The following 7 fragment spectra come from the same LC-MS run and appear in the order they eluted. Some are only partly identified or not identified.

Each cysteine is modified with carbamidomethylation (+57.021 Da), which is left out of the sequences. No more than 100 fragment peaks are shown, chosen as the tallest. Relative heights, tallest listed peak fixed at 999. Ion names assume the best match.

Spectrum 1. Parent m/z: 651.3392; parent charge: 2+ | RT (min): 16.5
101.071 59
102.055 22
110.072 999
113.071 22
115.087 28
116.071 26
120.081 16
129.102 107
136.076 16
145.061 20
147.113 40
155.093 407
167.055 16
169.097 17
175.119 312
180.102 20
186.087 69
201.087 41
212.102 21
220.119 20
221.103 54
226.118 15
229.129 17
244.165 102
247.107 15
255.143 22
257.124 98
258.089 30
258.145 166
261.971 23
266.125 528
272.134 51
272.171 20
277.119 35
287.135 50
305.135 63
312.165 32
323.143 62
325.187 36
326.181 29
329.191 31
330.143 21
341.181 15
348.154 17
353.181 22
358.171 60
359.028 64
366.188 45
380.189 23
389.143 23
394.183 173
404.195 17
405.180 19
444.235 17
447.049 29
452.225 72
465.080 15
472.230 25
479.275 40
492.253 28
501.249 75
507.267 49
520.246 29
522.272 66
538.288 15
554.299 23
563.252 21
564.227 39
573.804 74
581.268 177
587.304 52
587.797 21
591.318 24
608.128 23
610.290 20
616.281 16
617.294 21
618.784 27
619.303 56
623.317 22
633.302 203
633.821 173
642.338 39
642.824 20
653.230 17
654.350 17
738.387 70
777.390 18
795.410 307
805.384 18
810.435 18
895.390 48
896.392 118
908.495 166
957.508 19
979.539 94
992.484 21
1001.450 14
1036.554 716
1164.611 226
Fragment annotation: 175.119 (y1 +R) | 272.171 (y2 +P) | 329.191 (y3 +G) | 554.299 (y6 +GPA) | 326.181 (y7^2+ +P) | 738.387 (y8 +S) | 795.410 (y9 +G) | 908.495 (y10 +I) | 979.539 (y11 +A) | 1036.554 (y12 +G) | 1164.611 (y13 +Q) | 266.125 (b2 +HQ) | 323.143 (b3 +G) | 394.183 (b4 +A) | 507.267 (b5 +I) | 255.143 (y2-17) | 312.165 (y3-17) | 573.804 (y13-18^2+) | 305.135 (b3-18) | 366.188 (a4) | 479.275 (a5) | 642.338 (precursor-18^2+) | 642.824 (precursor-17^2+) | 145.061 (int. GS) | 169.097 (int. PA) | 186.087 (int. QG) | 226.118 (int. GPA) | 257.124 (int. QGA) | 258.145 (int. IGS) | 380.189 (int. PGPAG) | 101.071 (Imm-Q) | 110.072 (Imm-H)
Top candidate: HQGAIGSPGPAGPR [almost certain]
Elemental formula: C55H88N20O17 | Protein match: Collagen type III alpha 1 chain (COL3A1, A0A8C0MYN9) | Location: 1126-1139 | Peptide ends: one end was not made by the enzyme

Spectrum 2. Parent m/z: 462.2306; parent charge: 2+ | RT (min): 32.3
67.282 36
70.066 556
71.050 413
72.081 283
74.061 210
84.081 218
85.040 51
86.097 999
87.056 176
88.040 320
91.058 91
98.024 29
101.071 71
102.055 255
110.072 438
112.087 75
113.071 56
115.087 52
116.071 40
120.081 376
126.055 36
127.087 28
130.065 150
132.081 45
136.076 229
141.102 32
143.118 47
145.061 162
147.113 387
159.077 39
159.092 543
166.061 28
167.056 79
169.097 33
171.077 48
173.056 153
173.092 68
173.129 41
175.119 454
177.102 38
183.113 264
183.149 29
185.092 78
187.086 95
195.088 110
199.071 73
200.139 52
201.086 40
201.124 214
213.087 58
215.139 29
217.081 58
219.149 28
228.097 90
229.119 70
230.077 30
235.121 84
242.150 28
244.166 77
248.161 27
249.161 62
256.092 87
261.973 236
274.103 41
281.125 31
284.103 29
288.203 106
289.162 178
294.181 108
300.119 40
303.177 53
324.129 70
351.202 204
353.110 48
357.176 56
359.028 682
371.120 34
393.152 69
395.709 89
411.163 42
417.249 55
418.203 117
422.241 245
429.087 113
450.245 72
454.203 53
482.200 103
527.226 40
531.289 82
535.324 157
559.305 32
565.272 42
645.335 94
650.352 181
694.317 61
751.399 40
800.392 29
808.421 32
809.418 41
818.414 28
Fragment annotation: 147.113 (y1 +K) | 294.181 (y2 +F) | 351.202 (y3 +G) | 422.241 (y4 +A) | 535.324 (y5 +L) | 650.352 (y6 +D) | 751.399 (y7 +T) | 808.421 (y8 +G) | 173.056 (b2 +DG) | 274.103 (b3 +T) | 395.709 (y8-18^2+) | 256.092 (b3-18) | 371.120 (b4-18) | 88.040 (a1) | 145.061 (a2) | 242.150 (int. LAG) | 357.176 (int. DLAG) | 74.061 (Imm-T) | 84.081 (Imm-K-17) | 86.097 (Imm-L/I) | 120.081 (Imm-F)
Top candidate: DGTDLAGFK [highly likely]
Elemental formula: C40H62N10O15

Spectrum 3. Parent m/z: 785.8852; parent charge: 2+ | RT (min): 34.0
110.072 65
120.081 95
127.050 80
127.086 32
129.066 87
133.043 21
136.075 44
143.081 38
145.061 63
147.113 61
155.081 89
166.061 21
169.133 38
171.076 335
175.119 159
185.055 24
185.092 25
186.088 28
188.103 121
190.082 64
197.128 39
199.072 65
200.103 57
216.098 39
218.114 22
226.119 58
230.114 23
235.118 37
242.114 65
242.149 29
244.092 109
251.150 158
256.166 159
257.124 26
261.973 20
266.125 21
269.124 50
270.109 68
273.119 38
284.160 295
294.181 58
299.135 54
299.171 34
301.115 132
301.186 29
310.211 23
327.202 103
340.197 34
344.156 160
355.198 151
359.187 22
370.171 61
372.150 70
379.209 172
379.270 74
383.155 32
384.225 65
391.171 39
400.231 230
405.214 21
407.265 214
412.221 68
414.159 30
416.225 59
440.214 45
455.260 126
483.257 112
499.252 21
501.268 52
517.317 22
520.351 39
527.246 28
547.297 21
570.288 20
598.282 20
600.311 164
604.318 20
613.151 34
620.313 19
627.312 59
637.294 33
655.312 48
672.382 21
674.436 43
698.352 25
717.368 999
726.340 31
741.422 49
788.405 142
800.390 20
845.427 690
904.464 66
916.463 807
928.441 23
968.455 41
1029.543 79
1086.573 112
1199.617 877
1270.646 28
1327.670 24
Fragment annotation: nothing assigned
Top candidate: unidentified

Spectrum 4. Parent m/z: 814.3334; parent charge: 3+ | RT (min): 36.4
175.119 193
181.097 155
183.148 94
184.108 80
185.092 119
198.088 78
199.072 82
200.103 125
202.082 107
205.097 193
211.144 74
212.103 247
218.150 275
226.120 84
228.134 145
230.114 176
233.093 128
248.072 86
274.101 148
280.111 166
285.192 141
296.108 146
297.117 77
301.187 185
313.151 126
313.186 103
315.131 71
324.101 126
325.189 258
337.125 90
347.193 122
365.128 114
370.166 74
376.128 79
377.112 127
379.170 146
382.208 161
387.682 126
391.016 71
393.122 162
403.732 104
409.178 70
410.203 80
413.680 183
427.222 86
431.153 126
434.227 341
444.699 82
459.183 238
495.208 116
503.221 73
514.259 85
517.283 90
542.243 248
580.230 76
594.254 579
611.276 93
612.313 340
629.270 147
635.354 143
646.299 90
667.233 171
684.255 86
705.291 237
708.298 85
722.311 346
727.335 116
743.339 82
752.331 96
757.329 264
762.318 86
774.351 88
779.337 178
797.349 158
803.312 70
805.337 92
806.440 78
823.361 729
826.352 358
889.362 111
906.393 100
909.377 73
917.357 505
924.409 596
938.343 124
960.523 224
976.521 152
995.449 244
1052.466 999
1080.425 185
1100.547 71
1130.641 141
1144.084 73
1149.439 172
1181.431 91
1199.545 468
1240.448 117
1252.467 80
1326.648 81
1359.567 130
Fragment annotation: 218.150 (y2 +AK) | 347.193 (y3 +E) | 434.227 (y4 +S) | 594.254 (y5 +C) | 722.311 (y6 +Q) | 823.361 (y7 +T) | 924.409 (y8 +T) | 995.449 (y9 +A) | 1052.466 (y10 +G) | 1199.545 (y11 +F) | 1359.567 (y12 +C) | 212.103 (b2 +NP) | 325.189 (b3 +L) | 382.208 (b4 +G) | 542.243 (b5 +C) | 629.270 (b6 +S) | 757.329 (b7 +Q) | 917.357 (b8 +C) | 1080.425 (b9 +Y) | 1240.448 (b10 +C) | 705.291 (y6-17) | 906.393 (y8-18) | 184.108 (a2) | 889.362 (a8) | 183.148 (int. PL-28) | 205.097 (int. FG) | 211.144 (int. PL) | 230.114 (int. TQ) | 248.072 (int. CS) | 296.108 (int. CY-28) | 324.101 (int. CY) | 365.128 (int. CFG) | 376.128 (int. CSQ) | 377.112 (int. CSE)
Top candidate: NPLGCSQCYCFGATTQCSEAK with an M+2 precursor [almost certain]
Elemental formula: C98H151N29O36S4

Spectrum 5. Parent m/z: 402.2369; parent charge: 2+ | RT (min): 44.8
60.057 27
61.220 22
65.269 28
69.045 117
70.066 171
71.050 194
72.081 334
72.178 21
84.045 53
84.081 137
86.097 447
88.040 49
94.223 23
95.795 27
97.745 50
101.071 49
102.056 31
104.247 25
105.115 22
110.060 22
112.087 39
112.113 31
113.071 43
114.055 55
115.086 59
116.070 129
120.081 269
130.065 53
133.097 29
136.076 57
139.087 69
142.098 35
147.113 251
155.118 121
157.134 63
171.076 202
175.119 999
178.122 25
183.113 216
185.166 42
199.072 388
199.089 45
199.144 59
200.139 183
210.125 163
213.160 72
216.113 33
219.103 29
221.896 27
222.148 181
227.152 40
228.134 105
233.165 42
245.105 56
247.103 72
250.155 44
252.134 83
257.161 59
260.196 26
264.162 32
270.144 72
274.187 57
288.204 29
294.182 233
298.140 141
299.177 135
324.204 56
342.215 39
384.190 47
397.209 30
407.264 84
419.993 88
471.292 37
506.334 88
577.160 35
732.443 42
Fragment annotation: 147.113 (y1 +K) | 294.182 (y2 +F) | 407.264 (y3 +L) | 506.334 (y4 +V) | 199.072 (b2 +[Delta:H(2)C(2)]-DG) | 298.140 (b3 +V) | 397.209 (b4 +V) | 114.055 (a1) | 171.076 (a2) | 270.144 (a3) | 72.081 (Imm-V) | 84.081 (Imm-K-17) | 86.097 (Imm-L/I) | 88.040 (Imm-D) | 120.081 (Imm-F)
Top candidate: [Delta:H(2)C(2)]-DGVVLFK [highly likely]
Protein match: Protein disulfide-isomerase (P4HB, A0A8C0RUF5) | Location: 203-209

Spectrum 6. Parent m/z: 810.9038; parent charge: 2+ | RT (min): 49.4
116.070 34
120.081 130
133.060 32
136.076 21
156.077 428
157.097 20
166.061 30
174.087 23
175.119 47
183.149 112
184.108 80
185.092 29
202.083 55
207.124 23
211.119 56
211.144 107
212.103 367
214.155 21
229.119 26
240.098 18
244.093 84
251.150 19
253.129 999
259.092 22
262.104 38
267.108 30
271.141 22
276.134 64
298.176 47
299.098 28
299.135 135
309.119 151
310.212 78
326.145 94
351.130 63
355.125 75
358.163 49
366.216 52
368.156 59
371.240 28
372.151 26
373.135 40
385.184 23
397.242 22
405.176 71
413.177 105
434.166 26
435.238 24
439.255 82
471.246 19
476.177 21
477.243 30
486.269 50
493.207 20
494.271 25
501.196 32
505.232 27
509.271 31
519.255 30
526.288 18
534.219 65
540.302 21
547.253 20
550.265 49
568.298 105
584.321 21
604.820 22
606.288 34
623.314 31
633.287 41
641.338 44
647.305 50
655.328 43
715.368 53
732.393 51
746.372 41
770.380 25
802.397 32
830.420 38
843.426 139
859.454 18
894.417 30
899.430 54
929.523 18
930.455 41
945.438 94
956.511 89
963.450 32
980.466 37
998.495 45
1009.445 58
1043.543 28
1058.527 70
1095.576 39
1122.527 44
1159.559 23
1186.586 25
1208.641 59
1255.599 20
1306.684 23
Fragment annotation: 156.077 (y1 +H) | 253.129 (y2 +P) | 366.216 (y3 +I) | 494.271 (y4 +Q) | 641.338 (y5 +F) | 770.380 (y6 +E) | 899.430 (y7 +E) | 998.495 (y8 +V) | 1208.641 (y10 +PI) | 604.820 (y10^2+) | 212.103 (b2 +NP) | 326.145 (b3 +N) | 413.177 (b4 +S) | 623.314 (b6 +PI) | 980.466 (b9 +VEE) | 1255.599 (b11 +FQ) | 477.243 (y4-17) | 309.119 (b3-17) | 493.207 (b5-17) | 606.288 (b6-17) | 963.450 (b9-17) | 184.108 (a2) | 385.184 (a4) | 802.397 (precursor-17^2+) | 157.097 (int. SP-28) | 174.087 (int. NS-28) | 183.149 (int. PI-28) | 185.092 (int. SP) | 202.083 (int. NS) | 211.144 (int. PI) | 229.119 (int. VE) | 259.092 (int. EE) | 276.134 (int. FQ) | 298.176 (int. SPI) | 299.135 (int. PNS) | 310.212 (int. PIV) | 358.163 (int. VEE) | 397.242 (int. SPIV) | 405.176 (int. EFQ) | 439.255 (int. PIVE) | 471.246 (int. IVEE) | 486.269 (int. FQIP) | 505.232 (int. VEEF) | 509.271 (int. PNSPI) | 534.219 (int. EEFQ) | 568.298 (int. PIVEE) | 715.368 (int. PIVEEF) | 120.081 (Imm-F)
Top candidate: NPNSPIVEEFQIPH [almost certain]
Elemental formula: C73H109N19O23 | Peptide ends: one end was not made by the enzyme

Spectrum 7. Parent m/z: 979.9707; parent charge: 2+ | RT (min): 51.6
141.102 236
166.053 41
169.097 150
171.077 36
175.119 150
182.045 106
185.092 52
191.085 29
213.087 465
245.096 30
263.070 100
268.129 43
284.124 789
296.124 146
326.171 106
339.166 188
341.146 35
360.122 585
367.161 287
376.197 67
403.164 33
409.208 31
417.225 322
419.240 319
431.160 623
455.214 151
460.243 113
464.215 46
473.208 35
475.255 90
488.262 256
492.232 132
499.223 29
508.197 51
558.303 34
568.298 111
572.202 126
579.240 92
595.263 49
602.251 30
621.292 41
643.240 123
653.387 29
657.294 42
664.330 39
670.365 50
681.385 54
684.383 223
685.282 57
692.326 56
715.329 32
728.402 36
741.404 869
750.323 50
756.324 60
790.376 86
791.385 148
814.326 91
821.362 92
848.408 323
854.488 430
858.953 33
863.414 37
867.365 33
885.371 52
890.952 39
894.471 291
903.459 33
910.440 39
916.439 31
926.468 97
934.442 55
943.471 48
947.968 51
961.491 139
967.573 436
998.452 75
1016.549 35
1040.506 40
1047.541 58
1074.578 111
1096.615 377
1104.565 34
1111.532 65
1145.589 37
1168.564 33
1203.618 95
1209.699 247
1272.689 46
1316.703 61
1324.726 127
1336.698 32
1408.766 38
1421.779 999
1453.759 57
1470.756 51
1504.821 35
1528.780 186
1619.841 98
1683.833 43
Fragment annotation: 175.119 (y1 +R) | 419.240 (y3 +PF) | 791.385 (y6 +P[Oxidation]VC) | 848.408 (y7 +G) | 961.491 (y8 +L) | 1074.578 (y9 +L) | 1203.618 (y10 +E) | 1316.703 (y11 +L) | 1528.780 (y13 +PD) | 169.097 (b2 +AP) | 284.124 (b3 +D) | 431.160 (b4 +M[Oxidation]) | 643.240 (b6 +PD) | 756.324 (b7 +L) | 885.371 (b8 +E) | 998.452 (b9 +L) | 1111.532 (b10 +L) | 1168.564 (b11 +G) | 367.161 (b4-64) | 464.215 (b5-64) | 579.240 (b6-64) | 692.326 (b7-64) | 821.362 (b8-64) | 1047.541 (b10-64) | 1104.565 (b11-64) | 141.102 (a2) | 403.164 (a4) | 947.968 (precursor-64^2+) | 326.171 (int. PDL) | 360.122 (int. PDM[Oxidation]) | 455.214 (int. PDLE) | 473.208 (int. M[Oxidation]PDL) | 568.298 (int. PDLEL) | 572.202 (int. PDM[Oxidation]PD) | 681.385 (int. PDLELL) | 685.282 (int. PDM[Oxidation]PDL)
Top candidate: APDM[Oxidation]PDLELLGP[Oxidation]VCPFR [about even]; else APDM[Oxidation]PDLELLGPVCP[Oxidation]FR [less likely]
These differ only in where the modification sits.

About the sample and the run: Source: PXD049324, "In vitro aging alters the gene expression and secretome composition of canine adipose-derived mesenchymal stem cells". The sample was obtained from Canis lupus familiaris. The study asks how in vitro aging (serial passaging) of canine adipose-derived mesenchymal stem cells changes their gene expression and secretome. Conditioned serum-free medium was collected from cells of six donors at passages 3 and 6 and analysed by LC-MS/MS proteomics. Conditions of this sample: strain: adipose-derived mesenchymal stem cells; material: secretome (conditioned culture medium); health: healthy donor; medium: serum-free DMEM low glucose, 48 h; extract: TCA/deoxycholate protein precipitation, trypsin digest. The peptides result from digestion with trypsin. Analysis was carried out on Q Exactive Plus.